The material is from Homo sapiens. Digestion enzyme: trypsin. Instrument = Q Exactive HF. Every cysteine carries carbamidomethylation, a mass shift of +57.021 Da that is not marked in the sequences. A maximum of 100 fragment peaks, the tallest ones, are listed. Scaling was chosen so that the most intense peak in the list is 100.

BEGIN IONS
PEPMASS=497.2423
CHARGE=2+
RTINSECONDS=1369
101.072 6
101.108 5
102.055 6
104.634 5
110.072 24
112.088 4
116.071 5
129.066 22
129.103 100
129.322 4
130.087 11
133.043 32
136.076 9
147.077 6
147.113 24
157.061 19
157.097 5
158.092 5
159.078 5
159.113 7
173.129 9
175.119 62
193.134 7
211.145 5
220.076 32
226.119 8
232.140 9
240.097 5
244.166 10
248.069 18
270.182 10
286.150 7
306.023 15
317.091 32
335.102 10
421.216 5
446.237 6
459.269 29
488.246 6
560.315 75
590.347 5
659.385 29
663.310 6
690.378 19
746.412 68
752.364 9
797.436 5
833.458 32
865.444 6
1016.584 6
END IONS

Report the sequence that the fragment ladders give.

For the precursor at m/z 497.2423 in charge state 2+, the neutral mass is 992.470 Da.

Reading from the C-terminal end, the y series starts at water plus a proton (19.018):
y1 175.119: +156.101 = R
y? 459.269: +284.150 = a gap consistent with Q + R
y? 560.315: +101.046 = T
y? 659.385: +99.070 = V
y? 746.412: +87.027 = S
y? 833.458: +87.046 = S
Interval from the last y ion to the full peptide (MH+): 160.02 = C(+57.02)

We read the b series from the N-terminus, starting from a proton (1.007):
b2 248.069: +247.062 = a gap consistent with C(+57.02) + S
b3 335.102: +87.033 = S

Together the steps give CSSVT{284.150}R, with each open stretch written as its mass.

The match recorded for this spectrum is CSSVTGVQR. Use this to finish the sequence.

- GVQ: calculated 284.148, observed 284.150
Peptide mass: 992.471 Da (calculated).

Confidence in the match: very strong
Peaks accounted for: {"y1": 175.119, "y4": 459.269, "y5": 560.315, "y6": 659.385, "y7": 746.412, "y8": 833.458, "b2": 248.069, "b3": 335.102, "y1-17": 158.092, "y2-17": 286.150, "b3-18": 317.091, "a1": 133.043, "a2": 220.076, "prec-18^2+": 488.246, "int GV-28": 129.103, "int GV": 157.097, "int TG": 159.078, "imm(Q)": 101.072, "imm(R-17)": 112.088}